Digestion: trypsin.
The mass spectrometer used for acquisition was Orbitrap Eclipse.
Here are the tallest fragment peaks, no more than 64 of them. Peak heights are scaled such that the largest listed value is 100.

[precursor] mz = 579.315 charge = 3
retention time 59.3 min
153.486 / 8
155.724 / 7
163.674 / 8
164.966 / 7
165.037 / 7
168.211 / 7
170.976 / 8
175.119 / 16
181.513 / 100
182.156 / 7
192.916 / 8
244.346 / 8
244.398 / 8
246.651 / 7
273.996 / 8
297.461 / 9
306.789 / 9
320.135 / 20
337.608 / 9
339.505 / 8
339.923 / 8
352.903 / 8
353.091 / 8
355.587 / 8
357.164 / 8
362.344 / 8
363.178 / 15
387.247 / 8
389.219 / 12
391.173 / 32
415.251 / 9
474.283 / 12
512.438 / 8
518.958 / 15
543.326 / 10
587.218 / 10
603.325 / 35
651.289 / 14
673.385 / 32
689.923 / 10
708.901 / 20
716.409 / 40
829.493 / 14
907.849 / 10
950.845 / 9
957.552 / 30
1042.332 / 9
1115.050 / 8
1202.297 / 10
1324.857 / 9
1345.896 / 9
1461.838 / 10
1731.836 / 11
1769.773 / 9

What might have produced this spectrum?
(-17.03)-QAHAPYKGALLELWR (confidence 99%)

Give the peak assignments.
- 175.119: y1
- 474.283: y3
- 603.325: y4
- 716.409: y5
- 829.493: y6
- 415.251: y6^2
- 957.552: y8
- 543.326: y9^2
- 673.385: y11^2
- 708.901: y12^2
- 320.135: b3
- 391.173: b4
- 651.289: b6
- 363.178: a4
- 389.219: int. PYK

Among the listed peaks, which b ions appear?
b3, b4 and b6.

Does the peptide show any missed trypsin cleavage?
It contains 1, located after K7.

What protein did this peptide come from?
CCDC81 HU domain-containing protein (CHLRE_03g162950v5, A0A2K3DWI7), residues 248 to 262.

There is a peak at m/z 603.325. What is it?
Ion: y4. m/z: 603.325. Corresponds to the last 4 residues (ELWR), charge 1+.